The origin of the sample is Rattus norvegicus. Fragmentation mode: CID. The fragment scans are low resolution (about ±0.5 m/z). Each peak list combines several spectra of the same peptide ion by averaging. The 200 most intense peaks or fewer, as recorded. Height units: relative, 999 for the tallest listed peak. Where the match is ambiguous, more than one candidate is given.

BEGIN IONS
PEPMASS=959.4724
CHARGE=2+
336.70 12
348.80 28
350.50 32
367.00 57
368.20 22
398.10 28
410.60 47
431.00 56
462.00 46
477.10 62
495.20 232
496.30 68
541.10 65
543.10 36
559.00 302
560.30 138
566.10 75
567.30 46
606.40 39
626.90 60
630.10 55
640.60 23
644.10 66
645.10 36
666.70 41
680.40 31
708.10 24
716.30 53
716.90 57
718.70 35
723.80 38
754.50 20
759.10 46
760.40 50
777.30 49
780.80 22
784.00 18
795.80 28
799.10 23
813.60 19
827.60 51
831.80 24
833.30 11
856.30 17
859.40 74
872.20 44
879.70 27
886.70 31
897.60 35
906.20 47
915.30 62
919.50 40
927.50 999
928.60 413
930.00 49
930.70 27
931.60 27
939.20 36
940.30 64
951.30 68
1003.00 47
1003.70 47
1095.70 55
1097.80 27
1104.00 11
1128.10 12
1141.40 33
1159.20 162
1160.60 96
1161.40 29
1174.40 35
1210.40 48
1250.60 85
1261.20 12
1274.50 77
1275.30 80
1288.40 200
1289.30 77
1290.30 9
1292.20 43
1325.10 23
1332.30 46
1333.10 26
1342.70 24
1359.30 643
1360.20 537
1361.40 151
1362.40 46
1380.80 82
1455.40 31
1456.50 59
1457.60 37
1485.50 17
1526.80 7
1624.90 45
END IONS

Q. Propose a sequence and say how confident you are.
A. SIGAAEDDRPYLAPPAM[+15.9949]K - very high, 99%

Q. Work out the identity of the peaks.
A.
m/z 462.00: y_4
m/z 541.10: y_5-H2O
m/z 559.00: y_5
m/z 630.10: y_6
m/z 644.10: b_7
m/z 645.10: b_7 M+1
m/z 759.10: b_8
m/z 906.20: y_8
m/z 915.30: b_9
m/z 1159.20: y_10
m/z 1274.50: y_11
m/z 1288.40: b_12
m/z 1289.30: b_12 M+1
m/z 1359.30: b_13
m/z 1360.20: b_13 M+1
m/z 1456.50: b_14
m/z 1457.60: b_14 M+1

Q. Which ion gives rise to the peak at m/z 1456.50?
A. mz=1456.50; ion=b_14; description=the first 14 residues (SIGAAEDDRPYLAP), charge 1+

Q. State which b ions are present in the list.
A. b7, b8, b9, b12, b13 and b14.